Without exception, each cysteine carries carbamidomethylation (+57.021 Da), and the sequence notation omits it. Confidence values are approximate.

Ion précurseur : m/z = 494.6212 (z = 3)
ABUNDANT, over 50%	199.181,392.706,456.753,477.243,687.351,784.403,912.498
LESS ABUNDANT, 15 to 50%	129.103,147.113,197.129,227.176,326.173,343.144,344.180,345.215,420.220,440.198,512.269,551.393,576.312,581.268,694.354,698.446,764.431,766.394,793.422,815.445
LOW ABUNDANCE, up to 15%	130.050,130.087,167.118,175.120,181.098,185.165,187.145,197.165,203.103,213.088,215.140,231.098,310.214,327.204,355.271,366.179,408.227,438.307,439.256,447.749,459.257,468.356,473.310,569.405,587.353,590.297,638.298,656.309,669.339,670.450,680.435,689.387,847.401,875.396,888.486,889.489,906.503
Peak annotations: 147.113 (y1+ +K), 345.215 (y3+ +PT), 459.257 (y4+ +N), 590.297 (y5+ +M), 687.351 (y6+ +P), 344.180 (y6++), 784.403 (y7+ +P), 392.706 (y7++), 355.271 (b3+ +KIL), 468.356 (b4+ +L), 569.405 (b5+ +T), 698.446 (b6+ +E), 129.103 (y1-H2O+), 130.087 (y1-NH3+), 327.204 (y3-H2O+), 669.339 (y6-H2O+), 766.394 (y7-H2O+), 551.393 (b5-H2O+), 680.435 (b6-H2O+), 670.450 (a6+), 343.144 (int PMN), 440.198 (int PPMN), 638.298 (int PPMNPT)
Proposed peptide: KILLTEPPMNPTK (prob. 99%)
Modifications: none
Chemical formula: C67H116N16O19S
Error: +6.4 ppm
Share of listed intensity explained: 40%
Residues the ladder does not order: K1-L3, P11-T12

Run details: The material is from Homo sapiens. Frag. method: HCD.